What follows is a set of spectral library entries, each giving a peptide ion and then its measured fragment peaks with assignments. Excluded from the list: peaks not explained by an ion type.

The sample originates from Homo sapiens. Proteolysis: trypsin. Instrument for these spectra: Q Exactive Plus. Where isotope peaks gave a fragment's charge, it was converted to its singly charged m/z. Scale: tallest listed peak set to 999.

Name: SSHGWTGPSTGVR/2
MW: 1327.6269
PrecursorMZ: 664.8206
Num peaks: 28
110.072 668 Imm-H
167.093 33 int(HG-CO)
175.119 109 y_1
195.088 208 int(HG)
225.099 41 int(SH)
264.109 97 int(SHG-H2O)
282.120 33 int(SHG)
294.120 135 b_3-H2O
312.130 180 b_3
331.208 23 y_3
341.156 32 a_4
351.143 33 b_4-H2O
369.152 243 b_4
381.167 56 int(HGW)
527.235 102 a_5
555.232 57 b_5
616.343 104 y_6
638.273 28 b_6-H2O
656.342 26 y_7-NH3
673.363 386 y_7
774.411 587 y_8
960.490 397 y_9
999.506 23 y_10-H2O
1000.490 27 y_10-NH3
1017.512 999 y_10
1136.562 97 y_11-H2O
1154.572 370 y_11
1241.605 25 y_12
Est. probability: 99%

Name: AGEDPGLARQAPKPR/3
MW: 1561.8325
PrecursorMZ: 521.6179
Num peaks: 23
129.065 63 b_2
155.081 23 int(PG)
159.076 21 int(GE-CO)
175.118 26 y_1
187.071 44 int(GE)
227.065 17 int(ED-H2O)
245.076 26 int(ED)
255.144 14 y_2-NH3
258.107 20 b_3
272.171 25 y_2
302.097 28 int(GED)
373.133 16 b_4
497.318 34 y_4
568.353 13 y_5
696.414 14 y_6
923.547 21 y_8
1036.634 16 y_9
1093.655 96 y_10
1173.681 118 y_11-NH3
1190.706 999 y_11
1305.733 62 y_12
1434.778 22 y_13
1491.797 86 y_14
Est. probability: 99%

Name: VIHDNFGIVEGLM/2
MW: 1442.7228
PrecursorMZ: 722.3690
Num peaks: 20
102.054 123 Imm-E
104.052 101 Imm-M
110.071 135 Imm-H
120.080 388 Imm-F
143.117 333 int(GI-CO)
150.057 632 y_1
171.111 149 int(GI)
187.069 85 int(EG)
229.117 194 int(VE)
263.140 156 y_2
286.137 195 int(VEG)
350.215 134 b_3
465.238 97 b_4
579.283 98 b_5
726.350 149 b_6
783.372 692 b_7
868.453 249 a_8
896.456 999 b_8
995.515 311 b_9
1181.588 392 b_11
Est. probability: 99%